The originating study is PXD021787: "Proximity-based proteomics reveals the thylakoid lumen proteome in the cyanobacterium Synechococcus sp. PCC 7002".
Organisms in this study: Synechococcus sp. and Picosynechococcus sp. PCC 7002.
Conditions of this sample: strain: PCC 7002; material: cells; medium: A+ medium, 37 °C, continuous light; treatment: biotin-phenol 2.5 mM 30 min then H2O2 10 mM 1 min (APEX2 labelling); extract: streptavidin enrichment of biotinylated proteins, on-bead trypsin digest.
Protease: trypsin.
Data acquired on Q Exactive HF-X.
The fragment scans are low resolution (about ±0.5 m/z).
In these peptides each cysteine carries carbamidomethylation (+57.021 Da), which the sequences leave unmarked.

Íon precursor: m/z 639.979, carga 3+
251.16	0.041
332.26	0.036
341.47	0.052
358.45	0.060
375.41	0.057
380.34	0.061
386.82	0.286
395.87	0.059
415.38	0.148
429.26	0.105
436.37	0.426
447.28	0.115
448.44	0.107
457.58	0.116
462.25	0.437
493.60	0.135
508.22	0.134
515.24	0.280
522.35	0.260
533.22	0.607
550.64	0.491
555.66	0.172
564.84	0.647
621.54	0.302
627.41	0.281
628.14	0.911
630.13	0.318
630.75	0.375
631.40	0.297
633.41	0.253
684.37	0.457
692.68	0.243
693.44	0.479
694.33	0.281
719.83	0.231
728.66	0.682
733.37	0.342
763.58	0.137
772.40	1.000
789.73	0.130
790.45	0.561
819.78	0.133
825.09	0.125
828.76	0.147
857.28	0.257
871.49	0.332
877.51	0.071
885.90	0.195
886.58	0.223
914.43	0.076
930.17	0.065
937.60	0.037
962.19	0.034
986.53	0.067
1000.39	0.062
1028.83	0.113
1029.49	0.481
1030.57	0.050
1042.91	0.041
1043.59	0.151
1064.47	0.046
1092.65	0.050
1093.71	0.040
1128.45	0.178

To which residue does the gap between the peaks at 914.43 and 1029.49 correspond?
The two peaks differ by 115.06; this matches aspartate (D), residue mass 115.03.

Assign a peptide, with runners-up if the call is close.
KESYWYGDVGTVASIDK
Estimated probability: 99%
Other contenders: nothing close

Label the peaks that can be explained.
386.82: y8-H2O++; 395.87: y8++; 429.26: b6++; 462.25: y4+; 508.22: b4+; 515.24: b8++ or y5-H2O+; 522.35: y11-H2O++; 533.22: y5+; 564.84: b9++; 684.37: b12-H2O++; 693.44: b12++; 719.83: b13-H2O++; 728.66: b13++; 733.37: y7+; 763.58: b14-H2O++; 772.40: b14++; 790.45: y8+; 828.76: b15++; 857.28: b6+; 877.51: b16-H2O++; 886.58: b16++ or y16-H2O++; 914.43: b7+; 986.53: y10-H2O+; 1029.49: b8+; 1030.57: b8+ isotope; 1128.45: b9+

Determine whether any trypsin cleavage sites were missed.
Total missed: 1 (after K1).